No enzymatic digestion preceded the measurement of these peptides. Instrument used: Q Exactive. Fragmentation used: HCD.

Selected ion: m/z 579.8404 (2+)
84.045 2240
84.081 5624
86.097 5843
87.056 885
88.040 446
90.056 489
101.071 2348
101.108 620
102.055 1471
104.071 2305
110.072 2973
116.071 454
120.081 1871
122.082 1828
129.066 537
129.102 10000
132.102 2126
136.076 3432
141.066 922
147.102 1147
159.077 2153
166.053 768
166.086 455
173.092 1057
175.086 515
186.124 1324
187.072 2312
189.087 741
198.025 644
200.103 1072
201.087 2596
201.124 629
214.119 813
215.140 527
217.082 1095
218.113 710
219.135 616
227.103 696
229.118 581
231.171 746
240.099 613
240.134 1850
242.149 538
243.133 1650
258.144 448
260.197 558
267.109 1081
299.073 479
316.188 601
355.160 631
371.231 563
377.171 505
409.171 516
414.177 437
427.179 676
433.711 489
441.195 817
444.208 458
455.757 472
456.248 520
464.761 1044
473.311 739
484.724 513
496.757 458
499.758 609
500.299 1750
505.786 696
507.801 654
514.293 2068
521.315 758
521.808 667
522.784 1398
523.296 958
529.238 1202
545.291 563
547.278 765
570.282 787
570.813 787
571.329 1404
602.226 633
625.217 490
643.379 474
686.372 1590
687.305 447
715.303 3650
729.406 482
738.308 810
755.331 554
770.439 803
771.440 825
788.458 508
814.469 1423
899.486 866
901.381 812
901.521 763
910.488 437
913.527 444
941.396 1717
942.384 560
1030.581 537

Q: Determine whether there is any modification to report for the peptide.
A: No reportable modification.

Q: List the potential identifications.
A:
* KELSEVKNVL - 0.99

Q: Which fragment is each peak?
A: 132.10 = y1, 231.17 = y2, 473.31 = y4, 788.46 = y7, 1030.58 = y9, 258.14 = b2, 371.23 = b3, 686.37 = b6, 814.47 = b7, 464.76 = b8^2, 514.29 = b9^2, 770.44 = y7-H2O, 240.13 = b2-H2O, 570.28 = b5-NH3, 910.49 = b8-H2O, 455.76 = b8-H2O^2, 456.25 = b8-NH3^2, 505.79 = b9-NH3^2, 101.11 = a1, 571.33 = precursor-NH3^2, 84.05 = imm. E-H2O, 84.08 = imm. K-NH3, 86.10 = imm. L/I, 87.06 = imm. N, 102.06 = imm. E

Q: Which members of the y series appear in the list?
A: y1, y2, y4, y7 and y9.

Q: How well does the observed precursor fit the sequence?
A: Against the calculated m/z of 579.8401, the error is +0.6 ppm.

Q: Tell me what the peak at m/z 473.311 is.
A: The identity of the m/z 473.311 peak is y4: the last 4 residues (KNVL), charge 1+.